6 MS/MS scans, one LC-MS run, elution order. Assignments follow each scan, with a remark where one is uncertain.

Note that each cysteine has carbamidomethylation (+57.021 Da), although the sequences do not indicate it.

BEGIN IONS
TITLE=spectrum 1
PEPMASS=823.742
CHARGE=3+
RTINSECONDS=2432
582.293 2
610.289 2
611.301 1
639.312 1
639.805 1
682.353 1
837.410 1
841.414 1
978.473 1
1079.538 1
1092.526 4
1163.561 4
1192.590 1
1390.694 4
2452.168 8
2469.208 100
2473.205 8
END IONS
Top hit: RLTGSYYHNANLGNANIYSANR
Match probability: 0.90
Modified residues: none
Source protein: Porin (SAMN05444388_101124, A0A1M5FVJ1)
Protein positions: 268-289
Peptide ends: one end was not made by the enzyme
Residues the ladder does not order: R1-Y7, G13-A15, N16-I17, Y18-R22
What each peak is: parent 2469.208; b10 1163.561; b12 1390.694; b9 1092.526; b10^2 582.293; y5 610.289; b8 978.473; y10 1079.538; b11^2 639.312; b7 841.414; y7 837.410; y11 1192.590

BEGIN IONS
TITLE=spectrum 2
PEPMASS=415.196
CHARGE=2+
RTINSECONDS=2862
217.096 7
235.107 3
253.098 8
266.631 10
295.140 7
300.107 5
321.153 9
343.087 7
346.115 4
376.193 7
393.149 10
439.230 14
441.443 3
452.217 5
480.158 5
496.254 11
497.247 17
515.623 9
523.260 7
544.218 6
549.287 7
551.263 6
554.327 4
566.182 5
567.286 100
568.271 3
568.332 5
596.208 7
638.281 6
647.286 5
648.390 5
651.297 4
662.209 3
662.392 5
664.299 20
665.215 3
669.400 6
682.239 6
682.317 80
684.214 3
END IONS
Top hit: FDAGTYR
Match probability: 0.98
Modified residues: none
Source protein: Starch-binding associating with outer membrane (SAMN05444388_101373, A0A1M5GES7)
Protein positions: 353-359
Peptide ends: one end was not made by the enzyme
Residues the ladder does not order: T5-R7
What each peak is: y5 567.286; y6 682.317; y6-H2O 664.299; y3 439.230; y4 496.254; y2-NH3 321.153; y5-H2O 549.287; a2 235.107

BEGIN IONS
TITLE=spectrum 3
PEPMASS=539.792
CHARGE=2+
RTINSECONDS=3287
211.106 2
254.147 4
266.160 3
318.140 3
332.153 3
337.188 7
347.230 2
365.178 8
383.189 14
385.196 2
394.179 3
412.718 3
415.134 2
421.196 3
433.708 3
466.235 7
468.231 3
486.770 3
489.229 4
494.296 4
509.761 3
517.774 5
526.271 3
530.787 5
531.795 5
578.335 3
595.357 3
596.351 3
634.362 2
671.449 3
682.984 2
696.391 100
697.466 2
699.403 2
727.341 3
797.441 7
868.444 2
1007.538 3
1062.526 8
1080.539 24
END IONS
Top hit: AN(-nh3)LTTTFSIK
Match probability: 0.70
What each peak is: y6 696.391; b4 383.189; b4-H2O 365.178; b5-H2O 466.235; y7 797.441; parent-H2O^2 530.787; y4 494.296; a3 254.147; y9 1007.538; int(N(-nh3)L) 211.106; y3 347.230

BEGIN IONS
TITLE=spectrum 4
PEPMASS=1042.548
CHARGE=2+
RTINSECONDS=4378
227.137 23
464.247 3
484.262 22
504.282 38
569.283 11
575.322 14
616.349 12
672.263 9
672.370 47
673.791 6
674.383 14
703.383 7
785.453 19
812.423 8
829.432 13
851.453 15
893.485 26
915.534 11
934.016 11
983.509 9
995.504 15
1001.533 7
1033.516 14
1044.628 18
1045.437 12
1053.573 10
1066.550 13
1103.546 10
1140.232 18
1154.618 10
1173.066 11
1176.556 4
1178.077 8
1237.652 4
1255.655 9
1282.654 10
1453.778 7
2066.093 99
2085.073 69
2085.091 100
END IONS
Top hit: EAVTVSELTT(-h2o)ASQLPASLER
Match probability: 0.30
Competing matches: EAVTVSELTTAS(-h2o)QLPASLER (0.05)
What each peak is under the best match: y6 672.370; y4 504.282; y7 785.453; b10-H2O 995.504; y5 575.322; b8 829.432; b11-H2O 1066.550; y11 1154.618; y10-H2O 1053.573; y9-NH3 983.509; y12 1255.655; y12-H2O 1237.652

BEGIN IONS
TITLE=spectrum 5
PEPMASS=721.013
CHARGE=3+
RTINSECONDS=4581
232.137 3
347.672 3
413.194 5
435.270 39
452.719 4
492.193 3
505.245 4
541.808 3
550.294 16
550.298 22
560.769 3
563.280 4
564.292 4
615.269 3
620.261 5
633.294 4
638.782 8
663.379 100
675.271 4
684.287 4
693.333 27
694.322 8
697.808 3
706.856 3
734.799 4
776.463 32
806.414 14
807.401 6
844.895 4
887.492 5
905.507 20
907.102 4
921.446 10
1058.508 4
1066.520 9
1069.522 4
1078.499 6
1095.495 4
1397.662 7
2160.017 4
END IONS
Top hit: NIHQAEIDSSCELIDFLR with an M+1 precursor
Match probability: 0.80
What each peak is: y5 663.379; y3 435.270; y6 776.463; b6 693.333; y4 550.298; y7 905.507; b7 806.414; b8 921.446; y7-H2O 887.492; b10 1095.495; b5 564.292; b12-NH3^2 684.287

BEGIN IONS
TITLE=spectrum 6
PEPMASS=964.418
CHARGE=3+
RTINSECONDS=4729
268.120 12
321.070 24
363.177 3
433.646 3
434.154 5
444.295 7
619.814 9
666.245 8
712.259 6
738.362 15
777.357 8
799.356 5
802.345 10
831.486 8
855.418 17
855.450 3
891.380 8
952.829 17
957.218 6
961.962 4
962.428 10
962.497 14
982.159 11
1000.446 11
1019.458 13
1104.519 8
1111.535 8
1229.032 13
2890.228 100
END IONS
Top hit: CCLNYELDTYMDALKDFPDYDTK with an M+1 precursor
Match probability: 0.60
What each peak is: parent 2890.228; b2 321.070; y20^2 1229.032; b3 434.154

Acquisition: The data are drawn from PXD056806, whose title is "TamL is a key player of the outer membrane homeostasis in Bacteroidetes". Taxon: Flavobacterium johnsoniae. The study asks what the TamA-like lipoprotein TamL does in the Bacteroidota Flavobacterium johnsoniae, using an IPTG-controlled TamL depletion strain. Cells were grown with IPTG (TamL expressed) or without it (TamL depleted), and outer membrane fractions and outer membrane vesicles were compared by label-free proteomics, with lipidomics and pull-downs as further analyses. Sample details: medium: CYE medium. The proteins had been digested by trypsin. Note that the instrument was timsTOF Pro.